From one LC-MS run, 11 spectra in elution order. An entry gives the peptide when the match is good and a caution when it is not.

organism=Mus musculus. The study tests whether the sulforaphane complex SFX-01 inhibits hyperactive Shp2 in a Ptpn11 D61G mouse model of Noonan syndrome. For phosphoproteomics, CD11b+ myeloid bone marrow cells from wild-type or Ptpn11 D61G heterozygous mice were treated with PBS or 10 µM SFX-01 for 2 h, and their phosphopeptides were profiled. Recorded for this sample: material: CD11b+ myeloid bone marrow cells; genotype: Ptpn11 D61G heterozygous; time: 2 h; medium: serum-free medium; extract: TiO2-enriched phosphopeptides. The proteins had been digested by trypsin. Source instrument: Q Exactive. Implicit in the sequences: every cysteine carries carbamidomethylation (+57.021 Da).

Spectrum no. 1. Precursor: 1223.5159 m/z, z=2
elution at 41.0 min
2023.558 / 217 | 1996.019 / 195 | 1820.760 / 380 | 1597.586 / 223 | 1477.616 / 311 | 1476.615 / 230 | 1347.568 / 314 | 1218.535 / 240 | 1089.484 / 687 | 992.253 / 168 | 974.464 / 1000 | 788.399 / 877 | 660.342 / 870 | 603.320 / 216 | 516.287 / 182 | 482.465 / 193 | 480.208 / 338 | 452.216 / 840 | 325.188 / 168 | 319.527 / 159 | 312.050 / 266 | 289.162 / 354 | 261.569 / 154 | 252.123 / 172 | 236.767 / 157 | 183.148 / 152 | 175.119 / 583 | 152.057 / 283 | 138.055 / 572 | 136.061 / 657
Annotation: 175.119 is y1 +R | 289.162 is y2 +N | 516.287 is y4 +NL | 603.320 is y5 +S | 660.342 is y6 +G | 788.399 is y7 +Q | 974.464 is y9 +GE | 1089.484 is y10 +D | 1218.535 is y11 +E | 1347.568 is y12 +E | 1476.615 is y13 +E | 1820.760 is y16 +SQE | 480.208 is b5-NH3 | 325.188 is int. PLN | 1477.616 is y13 iso1
Proposed peptide: N[Deamidated]GPLNESQEEEEDGEQGSNLNR (0.80); or NGPLN[Deamidated]ESQEEEEDGEQGSNLNR (0.05)

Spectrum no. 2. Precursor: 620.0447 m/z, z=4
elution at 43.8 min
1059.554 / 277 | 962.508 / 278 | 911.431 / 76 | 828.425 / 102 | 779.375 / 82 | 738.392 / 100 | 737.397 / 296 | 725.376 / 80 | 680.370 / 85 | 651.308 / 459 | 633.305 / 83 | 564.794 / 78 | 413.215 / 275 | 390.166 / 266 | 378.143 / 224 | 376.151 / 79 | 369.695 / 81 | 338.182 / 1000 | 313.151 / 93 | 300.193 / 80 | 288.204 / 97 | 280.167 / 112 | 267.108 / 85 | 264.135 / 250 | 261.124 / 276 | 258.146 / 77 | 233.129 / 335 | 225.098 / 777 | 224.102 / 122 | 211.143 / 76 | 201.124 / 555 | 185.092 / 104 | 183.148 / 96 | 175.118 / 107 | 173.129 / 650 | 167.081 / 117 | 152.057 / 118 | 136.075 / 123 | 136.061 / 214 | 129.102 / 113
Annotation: 413.215 is y3 +HEK | 680.370 is y6 +PAV | 737.397 is y7 +G | 962.508 is y9 +PQ | 1059.554 is y10 +P | 225.098 is b2 +SH | 338.182 is b3 +I | 651.308 is b6 +PSE | 911.431 is b8 +PY | 129.102 is y1-H2O | 258.146 is y2-H2O | 564.794 is y11-H3PO4++ | 633.305 is b6-H2O | 167.081 is int. PS-H2O | 183.148 is int. IP-CO | 185.092 is int. PS | 211.143 is int. IP | 233.129 is int. PY-CO | 261.124 is int. PY | 267.108 is int. HE | 378.143 is int. PIS[Phospho] | 390.166 is int. EPY | 136.075 is Imm-Y
Proposed peptide: SHIPSEPYEPIS[Phospho]PPQGPAVHEK isolated at M+1 (0.90)
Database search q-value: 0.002
Order not fixed by the main ion series: S1-H2, P4-E6, P7-Y8, E9-S12, P14-Q15, P17-V19, H20-K22

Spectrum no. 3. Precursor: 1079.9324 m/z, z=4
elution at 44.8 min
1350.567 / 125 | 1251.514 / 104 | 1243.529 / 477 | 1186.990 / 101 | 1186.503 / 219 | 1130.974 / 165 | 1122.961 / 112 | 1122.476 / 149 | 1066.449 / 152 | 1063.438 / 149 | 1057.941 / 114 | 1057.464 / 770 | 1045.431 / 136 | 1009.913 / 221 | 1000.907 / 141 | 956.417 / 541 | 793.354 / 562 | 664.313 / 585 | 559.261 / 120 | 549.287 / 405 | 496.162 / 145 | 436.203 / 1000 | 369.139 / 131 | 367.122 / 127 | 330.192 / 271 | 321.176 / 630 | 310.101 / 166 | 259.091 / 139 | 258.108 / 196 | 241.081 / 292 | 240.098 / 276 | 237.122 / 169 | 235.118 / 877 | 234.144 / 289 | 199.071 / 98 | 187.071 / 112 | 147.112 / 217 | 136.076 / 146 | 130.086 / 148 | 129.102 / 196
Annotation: 147.112 is y1 +K | 234.144 is y2 +S | 321.176 is y3 +S | 436.203 is y4 +D | 549.287 is y5 +I | 664.313 is y6 +D | 793.354 is y7 +E | 956.417 is y8 +Y | 1057.464 is y9 +T | 1186.503 is y10 +E | 1243.529 is y11 +G | 235.118 is b2 +HP | 1063.438 is b9 | 1350.567 is b12 +GVM | 1009.913 is b19++ | 1066.449 is b20++ +L | 1130.974 is b21++ +E | 129.102 is y1-H2O | 130.086 is y1-NH3 | 330.192 is b3-H2O | 559.261 is b5-H2O | 1045.431 is b9-H2O | 1000.907 is b19-H2O++ | 1057.941 is b20-NH3++ | 1186.990 is b22-NH3++ | 1251.514 is b23-NH3++ | 187.071 is int. EG | 240.098 is int. EQ-H2O | 241.081 is int. EE-H2O | 258.108 is int. EQ | 259.091 is int. EE | 136.076 is Imm-Y
Proposed peptide: HPINDENQDGVMHSDGTGNLEEEQES[Phospho]EGETYEDIDSSK isolated at M+2 (0.85)
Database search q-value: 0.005
Order not fixed by the main ion series: H1-P2, I3-D9, G10-M12, H13-N19, E22-E27

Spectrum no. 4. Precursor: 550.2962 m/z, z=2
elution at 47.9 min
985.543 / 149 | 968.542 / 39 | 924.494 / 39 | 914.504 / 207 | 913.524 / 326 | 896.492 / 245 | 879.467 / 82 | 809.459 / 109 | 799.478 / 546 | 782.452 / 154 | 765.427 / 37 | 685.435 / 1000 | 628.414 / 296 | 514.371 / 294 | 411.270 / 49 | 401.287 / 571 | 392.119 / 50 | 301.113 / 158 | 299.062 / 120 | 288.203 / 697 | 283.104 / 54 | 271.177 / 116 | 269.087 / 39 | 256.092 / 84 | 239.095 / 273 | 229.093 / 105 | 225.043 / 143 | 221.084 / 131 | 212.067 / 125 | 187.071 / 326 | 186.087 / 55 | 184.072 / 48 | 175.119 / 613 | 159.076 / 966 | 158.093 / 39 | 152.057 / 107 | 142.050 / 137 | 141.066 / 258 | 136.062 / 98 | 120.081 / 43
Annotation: 175.119 is y1 +R | 288.203 is y2 +L | 401.287 is y3 +L | 514.371 is y4 +L | 628.414 is y5 +N | 685.435 is y6 +G | 799.478 is y7 +N | 914.504 is y8 +N[Deamidated] | 985.543 is y9 +A | 186.087 is b2 +NA | 301.113 is b3 +N[Deamidated] | 271.177 is y2-NH3 | 782.452 is y7-NH3 | 283.104 is b3-H2O | 158.093 is a2 | 159.076 is int. AN[Deamidated]-CO | 187.071 is int. AN[Deamidated]
Proposed peptide: NAN[Deamidated]NGNLLLR (0.60); or N[Deamidated]ANNGNLLLR (0.40)
The doubt is over which residue is modified.

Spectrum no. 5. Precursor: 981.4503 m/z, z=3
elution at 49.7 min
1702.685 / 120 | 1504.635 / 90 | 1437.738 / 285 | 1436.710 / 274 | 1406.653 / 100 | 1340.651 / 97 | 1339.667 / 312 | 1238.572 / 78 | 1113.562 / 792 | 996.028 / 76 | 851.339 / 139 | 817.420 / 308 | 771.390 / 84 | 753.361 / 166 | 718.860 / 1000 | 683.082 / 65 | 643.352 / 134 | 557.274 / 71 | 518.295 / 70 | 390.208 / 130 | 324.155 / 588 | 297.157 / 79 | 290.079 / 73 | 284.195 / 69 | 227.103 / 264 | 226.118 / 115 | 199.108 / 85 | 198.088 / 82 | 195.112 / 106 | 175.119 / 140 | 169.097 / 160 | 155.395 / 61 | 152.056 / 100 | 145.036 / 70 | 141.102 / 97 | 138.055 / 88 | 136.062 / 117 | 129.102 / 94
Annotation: 175.119 is y1 +R | 390.208 is y3 +SQ | 643.352 is y6 +PGV | 817.420 is y8 +SS | 1113.562 is y11 +PAQ | 1339.667 is y13 +PE | 1436.710 is y14 +P | 718.860 is y14++ | 851.339 is b7 | 1504.635 is b13 | 753.361 is b7-H3PO4 | 1238.572 is b11-H3PO4 | 1406.653 is b13-H3PO4 | 141.102 is int. PA-CO | 169.097 is int. PA | 195.112 is int. PP | 199.108 is int. PE-CO | 227.103 is int. PE | 290.079 is int. EC | 297.157 is int. PAQ | 324.155 is int. PPE
Proposed peptide: ANTLS[Phospho]HFPVECPAPPEPAQSSPGVSQR isolated at M+2 (0.60); or ANT[Phospho]LSHFPVECPAPPEPAQSSPGVSQR isolated at M+2 (0.30)
The doubt is over which residue is modified.

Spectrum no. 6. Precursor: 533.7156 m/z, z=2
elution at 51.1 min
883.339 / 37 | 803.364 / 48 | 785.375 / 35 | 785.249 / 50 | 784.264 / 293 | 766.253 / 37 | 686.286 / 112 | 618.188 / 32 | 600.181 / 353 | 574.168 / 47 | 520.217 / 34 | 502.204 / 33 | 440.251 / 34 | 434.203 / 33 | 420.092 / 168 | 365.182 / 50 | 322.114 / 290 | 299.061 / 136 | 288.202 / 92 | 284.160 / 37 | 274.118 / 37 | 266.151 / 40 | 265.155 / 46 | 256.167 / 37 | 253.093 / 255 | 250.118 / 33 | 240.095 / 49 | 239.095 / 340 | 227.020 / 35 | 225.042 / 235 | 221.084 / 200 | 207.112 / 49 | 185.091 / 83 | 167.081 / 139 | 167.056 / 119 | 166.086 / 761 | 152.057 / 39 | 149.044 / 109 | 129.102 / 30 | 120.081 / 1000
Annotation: 166.086 is y1 +F | 265.155 is y2 +V | 253.093 is b2 +DH | 420.092 is b3 +S[Phospho] | 618.188 is b5 +PT | 322.114 is b3-H3PO4 | 520.217 is b5-H3PO4 | 600.181 is b5-H2O | 784.264 is b7-H2O | 803.364 is b8-H3PO4 | 883.339 is b8-H2O | 167.081 is int. PS-H2O | 185.091 is int. PS | 266.151 is int. PSV-H2O | 284.160 is int. PSV | 120.081 is Imm-F
Proposed peptide: DHS[Phospho]PTPSVF (0.99)
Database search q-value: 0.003
Order not fixed by the main ion series: D1-H2, P4-T5, P6-S7

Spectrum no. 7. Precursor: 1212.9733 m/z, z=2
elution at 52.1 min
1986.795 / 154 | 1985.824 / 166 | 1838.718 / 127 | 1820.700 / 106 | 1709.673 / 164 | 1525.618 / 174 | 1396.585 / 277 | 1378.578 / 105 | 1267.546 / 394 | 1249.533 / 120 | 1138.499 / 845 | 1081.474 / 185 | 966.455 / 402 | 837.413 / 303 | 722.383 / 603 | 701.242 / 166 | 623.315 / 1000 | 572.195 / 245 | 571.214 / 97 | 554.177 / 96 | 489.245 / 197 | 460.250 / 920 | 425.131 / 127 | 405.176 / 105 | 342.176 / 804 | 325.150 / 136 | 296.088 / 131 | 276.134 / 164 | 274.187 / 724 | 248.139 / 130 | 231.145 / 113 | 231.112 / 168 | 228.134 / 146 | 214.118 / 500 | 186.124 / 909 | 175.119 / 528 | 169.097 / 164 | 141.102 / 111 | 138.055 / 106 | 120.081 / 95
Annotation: 175.119 is y1 +R | 274.187 is y2 +V | 460.250 is y4 +GE | 623.315 is y5 +Y | 722.383 is y6 +V | 837.413 is y7 +D | 966.455 is y8 +E | 1081.474 is y9 +D | 1138.499 is y10 +G | 1267.546 is y11 +E | 1396.585 is y12 +E | 1525.618 is y13 +E | 214.118 is b2 +NV | 342.176 is b3 +Q | 489.245 is b4 +F | 1249.533 is y11-H2O | 1378.578 is y12-H2O | 1709.673 is y15-H3PO4 | 1838.718 is y16-H3PO4 | 325.150 is b3-NH3 | 186.124 is a2 | 228.134 is int. VQ | 248.139 is int. QF-CO | 276.134 is int. QF | 405.176 is int. QFE | 120.081 is Imm-F
Proposed peptide: NVQFES[Phospho]DEEEGDEDVYGEVR (0.99)
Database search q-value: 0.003
Order not fixed by the main ion series: N1-V2, E5-D7, G17-E18

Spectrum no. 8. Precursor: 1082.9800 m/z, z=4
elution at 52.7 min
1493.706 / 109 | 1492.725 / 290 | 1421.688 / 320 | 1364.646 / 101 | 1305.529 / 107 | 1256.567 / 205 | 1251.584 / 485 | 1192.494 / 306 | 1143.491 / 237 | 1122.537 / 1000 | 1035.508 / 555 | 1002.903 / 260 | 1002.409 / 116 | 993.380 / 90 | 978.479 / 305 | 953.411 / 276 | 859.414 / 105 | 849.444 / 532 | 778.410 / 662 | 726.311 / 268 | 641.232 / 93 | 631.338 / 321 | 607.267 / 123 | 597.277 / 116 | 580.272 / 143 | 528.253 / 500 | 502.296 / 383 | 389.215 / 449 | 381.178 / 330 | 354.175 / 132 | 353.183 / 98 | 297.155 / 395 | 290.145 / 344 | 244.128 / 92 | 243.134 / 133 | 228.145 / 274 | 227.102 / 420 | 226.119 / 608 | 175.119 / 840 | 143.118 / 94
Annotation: 175.119 is y1 +R | 290.145 is y2 +D | 389.215 is y3 +V | 502.296 is y4 +I | 631.338 is y5 +E | 778.410 is y6 +F | 849.444 is y7 +A | 978.479 is y8 +E | 1035.508 is y9 +G | 1122.537 is y10 +S | 1251.584 is y11 +E | 1364.646 is y12 +L | 1421.688 is y13 +G | 1492.725 is y14 +A | 859.414 is y16++ +PQ | 228.145 is b2 +RA | 528.253 is b5 +GQD | 1002.409 is b17++ | 1192.494 is b21++ | 1305.529 is b23++ +PE | 597.277 is b6-H3PO4 | 726.311 is b7-H3PO4 | 953.411 is b17-H3PO4++ | 993.380 is b17-H2O++ | 1143.491 is b21-H3PO4++ | 226.119 is int. PQ | 227.102 is int. EP | 243.134 is int. LE | 297.155 is int. PQA | 354.175 is int. PQAG | 381.178 is int. EPGP | 580.272 is int. PEPQAG | 607.267 is int. PGPEPE | 1002.903 is b17++ iso1
Proposed peptide: RAGQDS[Phospho]EPEPEREPESEPGPEPEPQAGLESGEAFEIVDR isolated at M+2 (0.95)
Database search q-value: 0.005
Order not fixed by the main ion series: R1-A2, G3-D5, S6-E17, P18-E21, P22-E23, P24-Q25

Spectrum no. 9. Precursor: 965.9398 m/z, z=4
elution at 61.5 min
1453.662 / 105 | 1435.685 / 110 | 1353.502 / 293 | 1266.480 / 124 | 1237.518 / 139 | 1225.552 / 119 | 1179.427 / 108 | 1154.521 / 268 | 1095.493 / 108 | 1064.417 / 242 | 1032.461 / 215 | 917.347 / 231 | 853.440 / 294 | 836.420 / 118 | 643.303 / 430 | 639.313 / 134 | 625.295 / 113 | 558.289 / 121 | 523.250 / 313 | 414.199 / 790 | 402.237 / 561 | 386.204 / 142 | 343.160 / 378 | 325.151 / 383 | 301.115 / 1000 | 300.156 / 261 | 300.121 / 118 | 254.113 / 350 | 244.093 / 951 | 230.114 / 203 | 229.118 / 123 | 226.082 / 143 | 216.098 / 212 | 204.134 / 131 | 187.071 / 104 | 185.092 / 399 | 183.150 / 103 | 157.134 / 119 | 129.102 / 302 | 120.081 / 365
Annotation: 204.134 is y2 +GK | 402.237 is y4 +PT | 917.347 is y8 | 1064.417 is y9 +F | 1179.427 is y10 +D | 1266.480 is y11 +S | 1353.502 is y12 +S | 244.093 is b2 +NE | 301.115 is b3 +G | 414.199 is b4 +I | 643.303 is b6 +TQ | 853.440 is b8 +PL | 129.102 is y1-H2O | 558.289 is y6-H3PO4 | 226.082 is b2-H2O | 625.295 is b6-H2O | 836.420 is b8-NH3 | 216.098 is a2 | 386.204 is a4 | 185.092 is int. SP | 187.071 is int. EG | 229.118 is int. ID | 230.114 is int. TQ | 300.121 is int. PDS | 300.156 is int. EGI | 120.081 is Imm-F
Proposed peptide: NEGITQPLPDSPKPM[Oxidation]GTDQAIDALSSDFTCSS[Phospho]PTGK isolated at M+2 (0.70); or NEGITQPLPDSPKPM[Oxidation]GTDQAIDALSSDFTCS[Phospho]SPTGK isolated at M+2 (0.15)
The doubt is over which residue is modified.

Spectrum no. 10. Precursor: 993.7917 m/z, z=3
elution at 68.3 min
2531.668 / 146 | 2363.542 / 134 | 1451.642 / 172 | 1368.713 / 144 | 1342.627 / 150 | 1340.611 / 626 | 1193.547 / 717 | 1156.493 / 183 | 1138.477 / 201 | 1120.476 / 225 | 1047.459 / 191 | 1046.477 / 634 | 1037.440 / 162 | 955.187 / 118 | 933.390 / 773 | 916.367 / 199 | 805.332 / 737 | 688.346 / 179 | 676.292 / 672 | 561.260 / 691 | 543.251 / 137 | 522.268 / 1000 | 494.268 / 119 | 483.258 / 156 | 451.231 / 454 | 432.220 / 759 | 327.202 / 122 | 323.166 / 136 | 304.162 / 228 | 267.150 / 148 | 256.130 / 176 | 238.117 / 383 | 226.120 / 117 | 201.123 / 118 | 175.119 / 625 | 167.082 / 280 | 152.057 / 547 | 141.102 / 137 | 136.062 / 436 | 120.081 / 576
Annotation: 175.119 is y1 +R | 304.162 is y2 +E | 432.220 is y4 +GA | 561.260 is y5 +E | 676.292 is y6 +D | 805.332 is y7 +E | 933.390 is y8 +Q | 1046.477 is y9 +L | 1193.547 is y10 +F | 522.268 is b5 | 1156.493 is b11 | 543.251 is y5-H2O | 916.367 is y8-NH3 | 1451.642 is y12-NH3 | 688.346 is b7-H3PO4 | 1037.440 is b10-H2O | 141.102 is a2 | 226.120 is int. PQ | 238.117 is int. PSA-H2O | 256.130 is int. PSA | 451.231 is int. PPQQ | 483.258 is int. PSAVQ | 120.081 is Imm-F
Proposed peptide: APPQQPS[Phospho]PATTPSAVQFFLQEDEGAER isolated at M+1 (0.90)
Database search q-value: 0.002
Order not fixed by the main ion series: A1-Q5, P6-T11, P12-F17, G24-A25

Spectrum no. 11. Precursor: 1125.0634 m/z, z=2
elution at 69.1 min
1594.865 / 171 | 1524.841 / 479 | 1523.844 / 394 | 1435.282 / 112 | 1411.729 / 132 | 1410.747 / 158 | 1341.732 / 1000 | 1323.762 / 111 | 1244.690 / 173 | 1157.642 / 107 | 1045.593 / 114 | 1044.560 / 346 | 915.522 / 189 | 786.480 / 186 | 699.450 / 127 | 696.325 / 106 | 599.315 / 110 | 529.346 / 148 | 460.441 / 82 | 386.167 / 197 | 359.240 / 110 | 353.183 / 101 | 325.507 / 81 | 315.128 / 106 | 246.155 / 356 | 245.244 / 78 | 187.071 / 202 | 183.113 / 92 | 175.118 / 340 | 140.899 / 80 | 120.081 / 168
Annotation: 175.118 is y1 +R | 246.155 is y2 +A | 359.240 is y3 +L | 529.346 is y5 +GL | 699.450 is y7 +GL | 786.480 is y8 +S | 915.522 is y9 +E | 1044.560 is y10 +E | 1157.642 is y11 +L | 1244.690 is y12 +S | 1341.732 is y13 +P | 1410.747 is y14-H3PO4 | 1523.844 is y15-H3PO4 | 1594.865 is y16-H3PO4 | 187.071 is int. GE | 315.128 is int. GEQ | 386.167 is int. AGEQ | 1524.841 is y15-H3PO4 iso1
Proposed peptide: LGAGEQALS[Phospho]PSLEESGLGLLAR isolated at M+1 (0.99)
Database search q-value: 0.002
Order not fixed by the main ion series: L1-S9, G16-L17, G18-L19